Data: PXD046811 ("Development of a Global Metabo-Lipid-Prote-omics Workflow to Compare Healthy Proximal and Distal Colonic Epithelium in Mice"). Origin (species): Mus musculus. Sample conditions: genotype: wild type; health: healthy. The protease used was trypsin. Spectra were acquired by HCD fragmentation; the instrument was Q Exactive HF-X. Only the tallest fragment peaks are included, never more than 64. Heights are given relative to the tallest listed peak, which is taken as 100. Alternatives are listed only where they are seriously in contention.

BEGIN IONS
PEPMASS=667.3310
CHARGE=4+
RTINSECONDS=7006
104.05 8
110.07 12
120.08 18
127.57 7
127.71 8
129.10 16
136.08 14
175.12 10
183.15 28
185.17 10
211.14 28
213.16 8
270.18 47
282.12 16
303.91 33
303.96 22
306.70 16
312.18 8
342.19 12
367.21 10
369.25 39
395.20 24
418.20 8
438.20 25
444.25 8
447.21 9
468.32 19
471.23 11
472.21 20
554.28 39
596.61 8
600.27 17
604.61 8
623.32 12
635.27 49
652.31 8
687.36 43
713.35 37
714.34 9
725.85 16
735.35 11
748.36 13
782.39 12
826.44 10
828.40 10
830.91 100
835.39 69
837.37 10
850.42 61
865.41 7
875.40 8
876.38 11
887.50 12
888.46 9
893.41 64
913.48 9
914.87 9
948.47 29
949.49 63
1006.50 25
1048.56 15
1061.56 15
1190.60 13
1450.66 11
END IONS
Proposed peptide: GSHIPENTGIPLMEELISIYC[Carbamidomethyl]HR
How sure: almost certain
Monoisotopic mass: 2665.2992 Da | Mass error: -1.6 ppm | Matched intensity: 58% | Backbone bonds with an ion: 16 of 22 | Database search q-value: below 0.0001 | Protein: Acyl-CoA dehydrogenase family member 11 (Acad11, Q80XL6) | Protein positions: 272-294 | Species: Mus musculus | Order taken from the database: G1-H3, P5-N7, T8-G9, M13-E14
Fragment assignments: y13^2 at 830.91 | y6 at 835.39 | b9 at 893.41 | y4 at 635.27 | y13^3 at 554.28 | int. PLMEEL at 713.35 | y7 at 948.47 | int. IP-CO at 183.15 | int. IP at 211.14 | b9-H2O^2 at 438.20 | b10 at 1006.50 | b4 at 395.20 | y3 at 472.21 | int. PLMEE at 600.27 | b3 at 282.12 | y11^2 at 725.85 | y8 at 1061.56 | Imm-Y at 136.08 | y5 at 748.36 | y9 at 1190.60 | y12^2 at 782.39 | Imm-H at 110.07 | int. PLM at 342.19 | b9-NH3 at 876.38 | int. PLME at 471.23 | b7 at 735.35 | y1 at 175.12 | a4 at 367.21 | b9^2 at 447.21 | y2 at 312.18 | b9-H2O at 875.40 | Imm-M at 104.05 | y6^2 at 418.20 | a9 at 865.41